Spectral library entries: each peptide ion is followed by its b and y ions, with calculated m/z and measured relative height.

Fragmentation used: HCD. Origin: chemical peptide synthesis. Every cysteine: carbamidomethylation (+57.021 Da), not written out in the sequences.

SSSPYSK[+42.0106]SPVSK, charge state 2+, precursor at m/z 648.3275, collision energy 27
<pre>
"147.113","2" <y1>
"175.071","2" <b2>
"234.145","6" <y2>
"262.103","1" <b3>
"430.266","8" <y4>
"469.253","3" <y8^2+>
"517.298","11" <y5>
"517.779","100" <y9^2+>
"522.219","1" <b5>
"561.295","39" <y10^2+>
"687.404","5" <y6>
"774.436","14" <y7>
"779.357","1" <b7>
"937.499","7" <y8>
"1034.552","17" <y9>
"1121.584","3" <y10>
</pre>

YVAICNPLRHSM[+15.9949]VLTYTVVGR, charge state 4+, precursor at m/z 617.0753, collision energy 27
<pre>
"175.119","3" <y1>
"232.140","7" <y2>
"263.139","24" <b2>
"266.166","3" <y5^2+>
"331.209","21" <y3>
"334.176","4" <b3>
"430.277","18" <y4>
"519.927","3" <b13^3+>
"531.325","21" <y5>
"612.819","3" <b10^2+>
"673.680","8" <y17^3+>
"694.388","14" <y6>
"711.375","8" <y18^3+>
"729.853","4" <b12^2+>
"735.054","100" <y19^3+>
"768.077","14" <y20^3+>
"779.387","8" <b13^2+>
"795.436","23" <y7>
"835.929","6" <b14^2+>
"872.980","6" <y15^2+>
"886.453","11" <b15^2+>
"908.520","4" <y8>
"930.001","4" <y16^2+>
"967.984","3" <b16^2+>
"1007.588","3" <y9>
"1010.017","13" <y17^2+>
"1018.508","3" <b17^2+>
</pre>

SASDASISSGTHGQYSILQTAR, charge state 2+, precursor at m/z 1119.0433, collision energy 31
<pre>
"159.076","12" <b2>
"175.119","29" <y1>
"246.156","13" <y2>
"347.204","28" <y3>
"432.173","21" <b5>
"475.262","26" <y4>
"519.205","30" <b6>
"588.346","47" <y5>
"701.430","17" <y6>
"788.462","28" <y7>
"803.403","39" <y15^2+>
"859.945","23" <y16^2+>
"938.979","38" <y18^2+>
"951.526","27" <y8>
"1040.009","16" <y20^2+>
"1079.584","21" <y9>
"1136.606","100" <y10>
"1273.665","44" <y11>
"1431.734","32" <y13>
"1518.766","35" <y14>
"1605.798","87" <y15>
</pre>

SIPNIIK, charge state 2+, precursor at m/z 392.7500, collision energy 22
<pre>
"201.123","21" <b2>
"292.692","32" <y5^2+>
"373.281","1" <y3>
"487.324","1" <y4>
"584.377","100" <y5>
</pre>

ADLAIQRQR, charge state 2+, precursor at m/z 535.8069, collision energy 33
<pre>
"175.119","12" <y1>
"187.071","4" <b2>
"300.155","13" <b3>
"303.178","4" <y2>
"350.714","2" <y5^2+>
"371.193","8" <b4>
"386.233","3" <y6^2+>
"442.775","100" <y7^2+>
"484.277","1" <b5>
"500.288","2" <y8^2+>
"587.337","2" <y4>
"700.421","2" <y5>
"768.436","2" <b7>
"771.458","2" <y6>
"896.495","3" <b8>
</pre>

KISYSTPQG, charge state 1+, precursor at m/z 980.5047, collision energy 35
<pre>
"204.098","9" <y2>
"242.186","4" <b2>
"301.151","100" <y3>
"329.218","6" <b3>
"402.198","19" <y4>
"492.282","12" <b4>
"579.314","9" <b5>
"680.361","37" <b6>
"739.326","1" <y7>
"905.473","3" <b8>
</pre>

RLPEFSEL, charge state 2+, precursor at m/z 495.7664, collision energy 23
<pre>
"132.102","42" <y1>
"261.145","9" <y2>
"270.192","9" <b2>
"322.182","3" <b5^2+>
"348.177","8" <y3>
"365.698","8" <b6^2+>
"430.219","7" <b7^2+>
"495.245","2" <y4>
"496.288","32" <b4>
"643.356","51" <b5>
"721.340","5" <y6>
"730.388","48" <b6>
"859.431","100" <b7>
</pre>

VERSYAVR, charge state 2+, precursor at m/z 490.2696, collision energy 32
<pre>
"175.119","100" <y1>
"229.118","14" <b2>
"345.224","11" <y3>
"376.214","73" <y6^2+>
"385.219","14" <b3>
"440.735","10" <y7^2+>
"472.251","6" <b4>
"508.288","11" <y4>
"595.320","46" <y5>
"635.315","10" <b5>
"706.352","63" <b6>
"805.420","50" <b7>
</pre>

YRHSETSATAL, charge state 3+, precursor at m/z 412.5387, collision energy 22
<pre>
"132.102","100" <y1>
"203.139","29" <y2>
"229.119","9" <b3^2+>
"320.172","3" <b2>
"387.680","11" <b6^2+>
"431.196","29" <b7^2+>
"466.715","54" <b8^2+>
"517.239","97" <b9^2+>
"544.263","54" <b4>
"552.757","49" <b10^2+>
"673.305","6" <b5>
"774.353","3" <b6>
"861.385","6" <b7>
"932.422","11" <b8>
"1033.470","3" <b9>
</pre>

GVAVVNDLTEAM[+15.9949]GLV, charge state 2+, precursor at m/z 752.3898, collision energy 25
<pre>
"118.086","13" <y1>
"157.097","19" <b2>
"228.134","60" <b3>
"231.170","38" <y2>
"288.192","12" <y3>
"327.203","99" <b4>
"426.271","45" <b5>
"435.227","15" <y4>
"506.264","27" <y5>
"635.307","11" <y6>
"655.341","18" <b7>
"736.355","23" <y7>
"768.425","26" <b8>
"869.473","13" <b9>
"998.515","20" <b10>
"1069.552","23" <b11>
"1078.509","15" <y10>
"1177.577","19" <y11>
"1216.588","22" <b12>
"1273.609","100" <b13>
</pre>

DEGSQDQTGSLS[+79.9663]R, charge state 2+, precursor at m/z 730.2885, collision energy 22
<pre>
"175.119","12" <y1>
"245.077","46" <b2>
"302.098","30" <b3>
"342.117","16" <y2>
"389.130","27" <b4>
"455.201","16" <y3>
"517.189","25" <b5>
"542.233","24" <y4>
"579.743","20" <y10^2+>
"599.255","100" <y5>
"608.254","83" <y11^2+>
"632.216","31" <b6>
"700.303","84" <y6>
"760.274","32" <b7>
"828.361","18" <y7>
"861.322","41" <b8>
"943.388","68" <y8>
"1071.447","14" <y9>
"1158.479","12" <y10>
"1215.500","28" <y11>
</pre>